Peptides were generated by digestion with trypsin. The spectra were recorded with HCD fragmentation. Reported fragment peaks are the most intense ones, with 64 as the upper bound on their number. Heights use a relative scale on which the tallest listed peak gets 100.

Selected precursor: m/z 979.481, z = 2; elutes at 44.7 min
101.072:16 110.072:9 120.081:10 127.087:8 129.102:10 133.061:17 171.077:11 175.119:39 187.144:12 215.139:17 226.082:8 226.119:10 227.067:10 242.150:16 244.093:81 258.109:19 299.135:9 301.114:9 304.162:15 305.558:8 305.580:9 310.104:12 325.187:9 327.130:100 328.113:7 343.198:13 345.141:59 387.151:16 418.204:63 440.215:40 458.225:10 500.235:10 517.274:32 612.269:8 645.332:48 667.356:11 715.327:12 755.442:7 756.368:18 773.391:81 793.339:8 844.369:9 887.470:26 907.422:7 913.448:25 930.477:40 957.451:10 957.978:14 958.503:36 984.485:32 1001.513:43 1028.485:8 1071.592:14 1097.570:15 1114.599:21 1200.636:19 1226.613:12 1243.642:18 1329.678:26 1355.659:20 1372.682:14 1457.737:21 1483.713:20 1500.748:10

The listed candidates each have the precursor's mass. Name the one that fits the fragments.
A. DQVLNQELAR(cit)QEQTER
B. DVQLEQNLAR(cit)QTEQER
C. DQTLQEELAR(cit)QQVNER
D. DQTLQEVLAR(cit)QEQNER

C

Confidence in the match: good
Labelled peaks:
101.072,immonium Q
175.119,y1
187.144,TL-CO internal
215.139,TL internal
226.082,b2-H2O
227.067,b2-NH3
242.150,LQ internal
244.093,b2
258.109,QE internal
304.162,y2
325.187,QTL-H2O internal
327.130,b3-H2O
328.113,b3-NH3
343.198,QTL internal
345.141,b3
387.151,QEE internal
418.204,y3
440.215,b4-H2O
458.225,b4
500.235,LQEE internal
517.274,y4
645.332,y5
715.327,b6
756.368,y6-NH3
773.391,y6
844.369,b7
913.448,y7-NH3
930.477,y7
957.451,b8
984.485,y8-NH3
1001.513,y8
1028.485,b9
1097.570,y9-NH3
1114.599,y9
1226.613,y10-NH3
1243.642,y10
1355.659,y11-NH3
1372.682,y11
1483.713,y12-NH3
1500.748,y12